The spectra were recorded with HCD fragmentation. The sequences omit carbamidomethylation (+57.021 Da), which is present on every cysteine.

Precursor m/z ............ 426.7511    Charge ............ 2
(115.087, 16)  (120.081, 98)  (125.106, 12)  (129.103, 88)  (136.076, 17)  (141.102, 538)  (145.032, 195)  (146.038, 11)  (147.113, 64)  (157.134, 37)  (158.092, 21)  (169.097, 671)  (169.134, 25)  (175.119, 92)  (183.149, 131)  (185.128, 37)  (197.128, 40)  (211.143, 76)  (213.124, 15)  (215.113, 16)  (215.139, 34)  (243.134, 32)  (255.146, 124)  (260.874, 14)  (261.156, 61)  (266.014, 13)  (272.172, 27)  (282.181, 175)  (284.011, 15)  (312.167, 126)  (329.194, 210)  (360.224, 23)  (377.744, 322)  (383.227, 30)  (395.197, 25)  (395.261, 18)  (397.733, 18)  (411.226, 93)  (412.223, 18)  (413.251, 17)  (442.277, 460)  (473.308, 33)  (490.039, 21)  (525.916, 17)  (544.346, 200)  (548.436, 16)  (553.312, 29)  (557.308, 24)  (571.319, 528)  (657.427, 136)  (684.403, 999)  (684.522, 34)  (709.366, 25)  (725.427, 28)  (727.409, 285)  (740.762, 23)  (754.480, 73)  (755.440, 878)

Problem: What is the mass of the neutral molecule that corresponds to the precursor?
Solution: (m/z − 1.00728) × 2 = 851.488 Da.

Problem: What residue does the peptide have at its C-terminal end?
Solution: Arginine [R].

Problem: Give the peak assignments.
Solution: a2 141.102; int AL-CO 157.134; y1-NH3 158.092; b2 169.097; y1 175.119; int AL 185.128; int LE-CO 215.139; int LE 243.134; y2-NH3 255.146; y2 272.172; b3 282.181; y3-NH3 312.167; y3 329.194; a4 383.227; b4 411.226; y4 442.277; y5-H2O 553.312; y5 571.319; y6 684.403; y7 755.440

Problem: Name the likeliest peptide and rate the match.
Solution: PALELGPR
How sure: near certain

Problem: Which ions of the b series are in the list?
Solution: b2, b3 and b4.

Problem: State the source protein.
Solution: V-type proton ATPase subunit S1 (ATP6AP1, Q15904), residues 80 to 87.

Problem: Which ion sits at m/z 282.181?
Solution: That's b3 at m/z 282.181, in other words the first 3 residues (PAL), charge 1+.

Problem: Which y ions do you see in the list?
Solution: y1, y2, y3, y4, y5, y6 and y7.